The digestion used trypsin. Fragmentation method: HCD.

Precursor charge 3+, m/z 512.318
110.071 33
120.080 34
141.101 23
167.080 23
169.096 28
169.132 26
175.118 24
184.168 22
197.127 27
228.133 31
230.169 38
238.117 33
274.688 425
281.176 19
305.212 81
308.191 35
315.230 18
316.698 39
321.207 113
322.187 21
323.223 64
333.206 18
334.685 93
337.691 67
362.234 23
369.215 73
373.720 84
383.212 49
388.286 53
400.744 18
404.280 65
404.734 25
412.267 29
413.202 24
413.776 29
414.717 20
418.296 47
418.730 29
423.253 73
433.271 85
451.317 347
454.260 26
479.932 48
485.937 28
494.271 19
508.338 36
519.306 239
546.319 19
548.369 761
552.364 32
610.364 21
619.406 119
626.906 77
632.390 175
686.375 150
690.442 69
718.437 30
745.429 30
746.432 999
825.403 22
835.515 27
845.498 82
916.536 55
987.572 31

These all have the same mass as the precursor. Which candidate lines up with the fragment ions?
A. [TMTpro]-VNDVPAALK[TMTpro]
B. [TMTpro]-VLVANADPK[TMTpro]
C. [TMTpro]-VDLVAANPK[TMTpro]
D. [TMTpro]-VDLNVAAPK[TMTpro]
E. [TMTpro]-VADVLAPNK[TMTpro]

Answer: D

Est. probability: 99%
Ions assigned:
- 141.101: int(AP-CO)
- 169.096: int(AP)
- 228.133: int(LN)
- 274.688: y2++
- 305.212: whole tag
- 404.280: b1
- 451.317: y1
- 519.306: b2
- 548.369: y2
- 619.406: y3
- 632.390: b3
- 690.442: y4
- 718.437: a4
- 746.432: b4
- 845.498: b5
- 916.536: b6
- 987.572: b7